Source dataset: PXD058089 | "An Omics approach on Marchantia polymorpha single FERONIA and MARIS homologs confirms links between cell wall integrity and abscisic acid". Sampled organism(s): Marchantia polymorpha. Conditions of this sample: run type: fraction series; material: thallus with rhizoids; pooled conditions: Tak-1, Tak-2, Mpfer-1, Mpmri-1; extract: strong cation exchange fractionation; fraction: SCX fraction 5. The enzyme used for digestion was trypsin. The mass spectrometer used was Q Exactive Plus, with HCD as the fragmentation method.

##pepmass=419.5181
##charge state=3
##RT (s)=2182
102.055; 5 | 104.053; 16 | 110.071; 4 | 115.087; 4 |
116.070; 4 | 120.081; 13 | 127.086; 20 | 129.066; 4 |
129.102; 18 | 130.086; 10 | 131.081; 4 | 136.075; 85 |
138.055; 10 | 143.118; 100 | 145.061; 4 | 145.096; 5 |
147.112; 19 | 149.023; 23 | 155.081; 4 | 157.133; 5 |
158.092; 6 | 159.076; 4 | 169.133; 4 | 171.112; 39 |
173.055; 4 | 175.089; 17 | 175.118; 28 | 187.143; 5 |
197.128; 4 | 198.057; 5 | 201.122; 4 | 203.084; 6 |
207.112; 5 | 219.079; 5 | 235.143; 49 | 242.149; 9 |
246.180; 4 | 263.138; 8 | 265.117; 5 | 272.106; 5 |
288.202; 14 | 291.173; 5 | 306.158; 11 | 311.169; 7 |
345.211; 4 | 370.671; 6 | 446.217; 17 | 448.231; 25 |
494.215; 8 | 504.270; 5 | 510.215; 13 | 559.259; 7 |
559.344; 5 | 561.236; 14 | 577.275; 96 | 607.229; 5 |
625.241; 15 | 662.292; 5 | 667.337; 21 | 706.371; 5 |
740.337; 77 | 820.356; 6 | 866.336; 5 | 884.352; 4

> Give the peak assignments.
| m/z | ion |
|---|---|
| 104.053 | immonium M |
| 143.118 | a2 |
| 158.092 | y1-NH3 |
| 171.112 | b2 |
| 175.118 | y1 |
| 242.149 | b3 |
| 306.158 | y2 |
| 446.217 | y4-CH4SO |
| 510.215 | y4 |
| 607.229 | y5-H2O |
| 625.241 | y5 |
| 662.292 | y6-CH4SO |
| 820.356 | y8-CH4SO |
| 884.352 | y8 |

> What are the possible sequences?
{"AVAMSATDGM[Oxidation]MR": "90%", "AVAMSATDGMM[Oxidation]R": "10%"}

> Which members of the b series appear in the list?
b2 and b3.